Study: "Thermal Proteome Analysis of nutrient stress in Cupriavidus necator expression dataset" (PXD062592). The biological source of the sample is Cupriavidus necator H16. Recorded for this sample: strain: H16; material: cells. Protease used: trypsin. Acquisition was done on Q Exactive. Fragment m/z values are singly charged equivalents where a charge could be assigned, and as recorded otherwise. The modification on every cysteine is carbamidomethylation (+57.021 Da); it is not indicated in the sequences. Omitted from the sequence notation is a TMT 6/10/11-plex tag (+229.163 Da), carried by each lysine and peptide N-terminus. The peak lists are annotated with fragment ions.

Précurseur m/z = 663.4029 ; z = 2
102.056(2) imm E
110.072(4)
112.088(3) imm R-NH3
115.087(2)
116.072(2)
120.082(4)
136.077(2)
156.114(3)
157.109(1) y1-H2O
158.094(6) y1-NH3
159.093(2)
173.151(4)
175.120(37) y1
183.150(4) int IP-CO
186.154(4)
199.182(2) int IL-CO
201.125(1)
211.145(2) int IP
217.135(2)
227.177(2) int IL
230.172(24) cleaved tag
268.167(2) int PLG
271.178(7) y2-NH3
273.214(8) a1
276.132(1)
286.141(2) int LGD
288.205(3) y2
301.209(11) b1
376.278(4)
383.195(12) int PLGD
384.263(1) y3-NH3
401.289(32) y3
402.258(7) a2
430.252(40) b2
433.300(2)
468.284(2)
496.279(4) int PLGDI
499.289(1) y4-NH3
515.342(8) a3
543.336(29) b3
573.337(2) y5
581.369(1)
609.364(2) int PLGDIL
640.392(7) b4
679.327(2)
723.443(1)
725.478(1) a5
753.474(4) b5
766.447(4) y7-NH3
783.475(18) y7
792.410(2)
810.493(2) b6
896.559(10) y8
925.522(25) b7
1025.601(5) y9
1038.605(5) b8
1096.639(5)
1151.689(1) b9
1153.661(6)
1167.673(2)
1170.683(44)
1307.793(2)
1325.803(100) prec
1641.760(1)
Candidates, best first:
1) AEIPLGDILR: 99%
Error: -0.4 ppm
Intensity explained: 81%
Bond coverage: 9 of 9
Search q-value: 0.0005
Protein: NAD(P)H-quinone oxidoreductase (H16_A1046, Q0KCT3)
Protein positions: 254-263
Residues the ladder does not order: none